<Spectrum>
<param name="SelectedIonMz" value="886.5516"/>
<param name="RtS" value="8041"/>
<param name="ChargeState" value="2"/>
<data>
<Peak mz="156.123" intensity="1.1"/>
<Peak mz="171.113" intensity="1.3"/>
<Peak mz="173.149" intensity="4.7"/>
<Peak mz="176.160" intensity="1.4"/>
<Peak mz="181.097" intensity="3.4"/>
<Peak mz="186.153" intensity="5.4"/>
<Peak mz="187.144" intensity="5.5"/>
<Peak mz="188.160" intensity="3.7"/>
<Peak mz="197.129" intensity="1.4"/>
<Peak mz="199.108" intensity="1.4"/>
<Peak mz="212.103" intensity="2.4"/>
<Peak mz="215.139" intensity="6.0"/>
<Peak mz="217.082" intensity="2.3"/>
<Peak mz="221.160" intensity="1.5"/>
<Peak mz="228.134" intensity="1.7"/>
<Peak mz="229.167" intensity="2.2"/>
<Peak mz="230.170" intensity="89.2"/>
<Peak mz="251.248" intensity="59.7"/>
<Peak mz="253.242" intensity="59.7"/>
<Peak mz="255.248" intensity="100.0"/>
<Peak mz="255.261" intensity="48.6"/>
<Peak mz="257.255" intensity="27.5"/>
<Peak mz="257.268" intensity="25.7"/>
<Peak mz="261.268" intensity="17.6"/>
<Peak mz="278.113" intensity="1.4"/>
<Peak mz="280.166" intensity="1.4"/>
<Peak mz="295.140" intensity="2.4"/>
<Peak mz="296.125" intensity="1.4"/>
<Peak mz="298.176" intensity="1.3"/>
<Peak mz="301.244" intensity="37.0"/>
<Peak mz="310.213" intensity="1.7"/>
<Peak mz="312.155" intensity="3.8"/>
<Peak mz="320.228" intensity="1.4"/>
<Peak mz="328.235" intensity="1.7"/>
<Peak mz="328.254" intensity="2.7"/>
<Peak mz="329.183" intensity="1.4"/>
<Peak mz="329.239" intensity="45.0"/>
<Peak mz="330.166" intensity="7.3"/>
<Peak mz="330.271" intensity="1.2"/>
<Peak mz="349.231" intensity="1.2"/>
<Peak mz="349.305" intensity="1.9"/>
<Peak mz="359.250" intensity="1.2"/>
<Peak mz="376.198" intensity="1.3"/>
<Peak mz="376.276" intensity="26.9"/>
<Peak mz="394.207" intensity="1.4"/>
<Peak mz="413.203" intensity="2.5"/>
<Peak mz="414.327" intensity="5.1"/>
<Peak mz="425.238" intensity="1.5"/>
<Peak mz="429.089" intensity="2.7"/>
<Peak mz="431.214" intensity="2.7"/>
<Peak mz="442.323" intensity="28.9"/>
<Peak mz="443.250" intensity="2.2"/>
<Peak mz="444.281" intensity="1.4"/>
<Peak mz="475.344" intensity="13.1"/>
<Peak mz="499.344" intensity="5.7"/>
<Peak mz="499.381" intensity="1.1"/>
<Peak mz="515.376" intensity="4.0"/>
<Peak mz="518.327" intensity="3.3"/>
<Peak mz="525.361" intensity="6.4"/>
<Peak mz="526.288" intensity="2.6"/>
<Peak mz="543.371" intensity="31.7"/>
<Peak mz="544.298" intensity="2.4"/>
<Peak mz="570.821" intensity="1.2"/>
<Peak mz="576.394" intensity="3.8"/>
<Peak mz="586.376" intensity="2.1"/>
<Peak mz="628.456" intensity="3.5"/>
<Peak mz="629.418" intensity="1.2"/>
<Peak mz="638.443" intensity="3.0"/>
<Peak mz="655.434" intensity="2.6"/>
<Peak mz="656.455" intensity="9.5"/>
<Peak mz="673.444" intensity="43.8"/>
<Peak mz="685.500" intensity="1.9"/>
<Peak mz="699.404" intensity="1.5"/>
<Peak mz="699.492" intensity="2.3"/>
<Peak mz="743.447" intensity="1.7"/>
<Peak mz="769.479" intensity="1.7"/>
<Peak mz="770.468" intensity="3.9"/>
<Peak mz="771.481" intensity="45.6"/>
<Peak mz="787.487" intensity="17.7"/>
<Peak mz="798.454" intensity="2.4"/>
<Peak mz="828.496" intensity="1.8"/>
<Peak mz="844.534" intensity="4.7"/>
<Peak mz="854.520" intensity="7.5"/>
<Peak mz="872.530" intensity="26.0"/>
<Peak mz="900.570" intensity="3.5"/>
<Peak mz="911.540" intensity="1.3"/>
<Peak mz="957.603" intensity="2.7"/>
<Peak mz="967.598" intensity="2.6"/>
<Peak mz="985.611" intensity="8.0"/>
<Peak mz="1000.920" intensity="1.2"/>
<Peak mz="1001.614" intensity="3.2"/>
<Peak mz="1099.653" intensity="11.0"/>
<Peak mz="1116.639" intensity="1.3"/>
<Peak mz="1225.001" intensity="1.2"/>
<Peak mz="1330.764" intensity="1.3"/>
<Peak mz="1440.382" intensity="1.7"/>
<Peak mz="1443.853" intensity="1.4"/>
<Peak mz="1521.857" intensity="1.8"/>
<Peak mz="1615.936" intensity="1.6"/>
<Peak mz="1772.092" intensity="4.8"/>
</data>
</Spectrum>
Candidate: [TMT6plex]-VLTIDTINPTVK[TMT6plex]
Certainty: 0.99
Could also be: none in contention
Modifications: a TMT 6/10/11-plex tag on the N-terminus and a TMT 6/10/11-plex tag on K12 | Molecular formula: C75[13C]8H144N16[15N]2O23 | Theoretical neutral mass: 1771.0861 Da | Backbone bonds with an ion: 11 of 11 | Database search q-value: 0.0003 | Protein: alanine transaminase (A0A3Q2EGZ6) | Order not fixed by the main ion series: none
Peaks accounted for: whole tag = 230.17 | b5 = 771.48 | b1 = 329.24 | y4 = 673.44 | a1 = 301.24 | b3 = 543.37 | b2 = 442.32 | y1 = 376.28 | b6 = 872.53 | y5 = 787.49 | y2 = 475.34 | b8 = 1099.65 | b4 = 656.46 | b7 = 985.61 | b6-H2O = 854.52 | int TID = 330.17 | b3-H2O = 525.36 | int LT = 215.14 | int LT-CO = 187.14 | a2 = 414.33 | parent = 1772.09 | a6 = 844.53 | a3 = 515.38 | y5-NH3 = 770.47 | int TID-H2O = 312.16 | y3 = 576.39 | y6 = 900.57 | a4 = 628.46 | int PT-H2O = 181.10 | y7 = 1001.61 | b4-H2O = 638.44 | int TIDT = 431.21 | y4-H2O = 655.43 | b7-H2O = 967.60 | int NP = 212.10 | int DT = 217.08 | int LTID = 443.25 | int IN = 228.13 | y5-H2O = 769.48 | y11 = 1443.85 | int PTV-H2O = 280.17 | int TIN = 329.18 | int PT = 199.11 | int LT-H2O = 197.13 | int PT-CO = 171.11 | int PTV = 298.18 | y8 = 1116.64 | y1-NH3 = 359.25

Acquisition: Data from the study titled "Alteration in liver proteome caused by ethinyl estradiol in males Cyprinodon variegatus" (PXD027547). Origin (species): Cyprinodon variegatus. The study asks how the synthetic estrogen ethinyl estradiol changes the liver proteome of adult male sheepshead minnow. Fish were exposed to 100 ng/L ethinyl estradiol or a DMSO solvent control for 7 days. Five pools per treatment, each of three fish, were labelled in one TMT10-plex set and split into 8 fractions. Recorded for this sample: run type: fraction series; material: liver; sex: male; TMT mix: 5 ethinyl estradiol 100 ng/L pools and 5 solvent control (DMSO) pools; time: 7 days exposure. The protease used was trypsin. Acquired on LTQ Orbitrap Elite.